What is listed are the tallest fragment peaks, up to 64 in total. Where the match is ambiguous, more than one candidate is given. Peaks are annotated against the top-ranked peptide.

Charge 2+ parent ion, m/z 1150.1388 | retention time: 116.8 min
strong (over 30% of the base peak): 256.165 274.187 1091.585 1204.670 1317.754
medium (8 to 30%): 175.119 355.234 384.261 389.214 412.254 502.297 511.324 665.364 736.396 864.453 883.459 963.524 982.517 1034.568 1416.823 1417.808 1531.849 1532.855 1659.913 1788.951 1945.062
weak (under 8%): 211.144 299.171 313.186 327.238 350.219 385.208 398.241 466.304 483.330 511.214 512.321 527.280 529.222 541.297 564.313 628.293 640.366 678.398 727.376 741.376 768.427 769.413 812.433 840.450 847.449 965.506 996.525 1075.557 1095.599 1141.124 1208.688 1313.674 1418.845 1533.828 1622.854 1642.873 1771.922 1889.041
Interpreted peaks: 175.119: y1, 274.187: y2, 389.214: y3, 502.297: y4, 665.364: y5, 736.396: y6, 864.453: y7, 963.524: y8, 1034.568: y9, 1091.585: y10, 1204.670: y11, 1317.754: y12, 1416.823: y13, 1531.849: y14, 1659.913: y15, 1788.951: y16, 1945.062: y18, 256.165: b3, 355.234: b4, 412.254: b5, 511.324: b6, 640.366: b7, 768.427: b8, 883.459: b9, 982.517: b10, 1095.599: b11, 1208.688: b12, 1642.873: y15-NH3, 1771.922: y16-NH3, 965.506: b10-NH3, 1417.808: b15-H2O, 327.238: a4, 384.261: a5, 483.330: a6, 1141.124: prec-H2O^2, 299.171: int. AVQ, 385.208: int. VGVE, 1532.855: y14 M+1
Putative peptide: AALVGVEQDVLLGAVQAYLDVR (99%)
Modified residues: none | Elemental formula: C103H171N27O32 | Monoisotopic mass: 2298.2583 Da | Matched intensity: 88% | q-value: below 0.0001 | Protein: Type I secretion outer membrane protein, TolC family (Pden_2727, A1B5L7) | Position in protein: 122-143 | Observed mass: 2298.263 Da | Residues the ladder does not order: A1-L3

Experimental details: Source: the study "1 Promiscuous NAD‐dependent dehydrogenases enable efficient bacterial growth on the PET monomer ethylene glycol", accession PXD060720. Biological source: Paracoccus denitrificans SD1. Conditions of this sample: material: cells. The proteins underwent trypsin digestion. MS/MS on Orbitrap Exploris 480, fragmentation by HCD.